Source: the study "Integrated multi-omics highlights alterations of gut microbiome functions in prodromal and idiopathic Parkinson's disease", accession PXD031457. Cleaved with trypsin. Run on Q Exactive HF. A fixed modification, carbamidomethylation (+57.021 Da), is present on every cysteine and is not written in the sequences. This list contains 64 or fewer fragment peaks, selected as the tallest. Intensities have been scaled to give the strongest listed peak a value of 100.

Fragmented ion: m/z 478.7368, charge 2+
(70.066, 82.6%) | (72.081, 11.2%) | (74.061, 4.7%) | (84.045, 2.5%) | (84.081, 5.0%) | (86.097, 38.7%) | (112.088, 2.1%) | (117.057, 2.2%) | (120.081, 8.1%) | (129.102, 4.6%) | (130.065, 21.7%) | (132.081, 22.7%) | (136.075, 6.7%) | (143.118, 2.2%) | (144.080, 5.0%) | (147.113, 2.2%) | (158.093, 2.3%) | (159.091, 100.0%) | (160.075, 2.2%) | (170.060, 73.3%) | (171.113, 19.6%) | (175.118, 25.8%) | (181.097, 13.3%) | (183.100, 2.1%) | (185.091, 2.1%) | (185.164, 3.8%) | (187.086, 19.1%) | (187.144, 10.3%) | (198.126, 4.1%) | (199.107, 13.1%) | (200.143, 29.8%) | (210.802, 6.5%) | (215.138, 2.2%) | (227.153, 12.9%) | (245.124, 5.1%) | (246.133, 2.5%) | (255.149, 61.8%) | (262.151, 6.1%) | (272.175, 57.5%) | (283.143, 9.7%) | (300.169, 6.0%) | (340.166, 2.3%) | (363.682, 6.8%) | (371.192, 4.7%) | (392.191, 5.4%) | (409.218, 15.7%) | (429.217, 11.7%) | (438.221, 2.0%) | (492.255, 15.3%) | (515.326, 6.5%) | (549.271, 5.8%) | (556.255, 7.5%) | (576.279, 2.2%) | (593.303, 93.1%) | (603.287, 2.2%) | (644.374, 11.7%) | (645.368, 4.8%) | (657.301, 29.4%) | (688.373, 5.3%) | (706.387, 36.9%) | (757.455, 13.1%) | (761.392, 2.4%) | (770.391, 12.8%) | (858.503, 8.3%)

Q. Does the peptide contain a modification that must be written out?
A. Yes, this peptide carries oxidation on M4.

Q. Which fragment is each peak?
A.
y1: 175.118
y2: 262.151
y3: 409.218
y4: 556.255
y5: 657.301
y6: 770.391
b2: 300.169
y1-NH3: 158.093
y2-NH3: 245.124
y3-NH3: 392.191
y4-CH4SO: 492.255
y5-CH4SO: 593.303
y6-CH4SO: 706.387
a2: 272.175
imm(T): 74.061
imm(L/I): 86.097
imm(R-NH3): 112.088
imm(F): 120.081
imm(W): 159.091

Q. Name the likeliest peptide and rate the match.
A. WLTM[+15.9949]FSR, 99%

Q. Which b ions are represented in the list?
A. b2.

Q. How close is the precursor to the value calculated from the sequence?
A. m/z (calc) = 478.7366; error = +0.5 ppm.

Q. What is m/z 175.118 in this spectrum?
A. The peak at m/z 175.118 is the ion y1, which here means the last residue (R), charge 1+.